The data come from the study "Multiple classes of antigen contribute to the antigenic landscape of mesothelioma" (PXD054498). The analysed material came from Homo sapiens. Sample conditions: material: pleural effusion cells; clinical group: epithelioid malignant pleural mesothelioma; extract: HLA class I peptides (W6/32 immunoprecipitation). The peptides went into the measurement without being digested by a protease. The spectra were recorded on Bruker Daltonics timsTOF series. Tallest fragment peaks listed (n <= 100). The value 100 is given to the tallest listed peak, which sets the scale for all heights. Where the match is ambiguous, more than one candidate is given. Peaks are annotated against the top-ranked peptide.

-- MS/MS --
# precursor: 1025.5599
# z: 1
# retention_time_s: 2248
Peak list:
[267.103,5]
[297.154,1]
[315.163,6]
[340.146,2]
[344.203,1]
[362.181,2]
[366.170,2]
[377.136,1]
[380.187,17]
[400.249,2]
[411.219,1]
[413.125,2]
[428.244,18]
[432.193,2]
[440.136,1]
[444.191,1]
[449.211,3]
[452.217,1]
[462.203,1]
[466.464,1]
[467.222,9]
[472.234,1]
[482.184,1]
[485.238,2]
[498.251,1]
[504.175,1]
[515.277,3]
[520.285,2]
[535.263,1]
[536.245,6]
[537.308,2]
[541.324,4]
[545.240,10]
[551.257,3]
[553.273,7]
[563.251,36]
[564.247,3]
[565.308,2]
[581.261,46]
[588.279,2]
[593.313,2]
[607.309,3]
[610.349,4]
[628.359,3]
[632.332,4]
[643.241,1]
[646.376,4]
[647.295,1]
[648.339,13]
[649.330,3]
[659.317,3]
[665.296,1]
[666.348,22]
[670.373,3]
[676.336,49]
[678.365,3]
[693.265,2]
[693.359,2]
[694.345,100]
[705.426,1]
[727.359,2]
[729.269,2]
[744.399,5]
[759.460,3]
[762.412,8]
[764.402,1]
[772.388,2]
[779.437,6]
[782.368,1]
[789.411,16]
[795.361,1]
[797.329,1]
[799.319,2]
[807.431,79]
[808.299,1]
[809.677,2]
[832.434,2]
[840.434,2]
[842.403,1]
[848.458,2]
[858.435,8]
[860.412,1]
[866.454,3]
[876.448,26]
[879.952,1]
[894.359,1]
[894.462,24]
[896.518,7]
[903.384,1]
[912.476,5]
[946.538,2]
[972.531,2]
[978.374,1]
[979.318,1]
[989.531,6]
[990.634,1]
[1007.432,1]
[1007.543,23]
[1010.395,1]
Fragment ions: 646.376 [y6] | 759.460 [y7] | 896.518 [y8] | 267.103 [b2] | 380.187 [b3] | 467.222 [b4] | 581.261 [b5] | 694.345 [b6] | 807.431 [b7] | 894.462 [b8] | 541.324 [y5-H2O] | 628.359 [y6-H2O] | 449.211 [b4-H2O] | 563.251 [b5-H2O] | 564.247 [b5-NH3] | 676.336 [b6-H2O] | 789.411 [b7-H2O] | 876.448 [b8-H2O] | 553.273 [a5] | 666.348 [a6] | 779.437 [a7] | 1007.543 [prec-H2O] | 297.154 [internal ISN-H2O] | 315.163 [internal ISN] | 428.244 [internal ISNI] | 452.217 [internal HISN]
Candidate: EHISNIISL
Match probability: 99%
Mods: none | Formula: C45H76N12O15 | Calculated mass: 1024.5553 Da | Error: -2.6 ppm | Cleavages seen: 8 of 8 | Source protein: NFX1-type zinc finger-containing protein 1 (ZNFX1, Q9P2E3) | Residues: 242-250 | Protein's organism: Homo sapiens | Order not shown by the fragments: none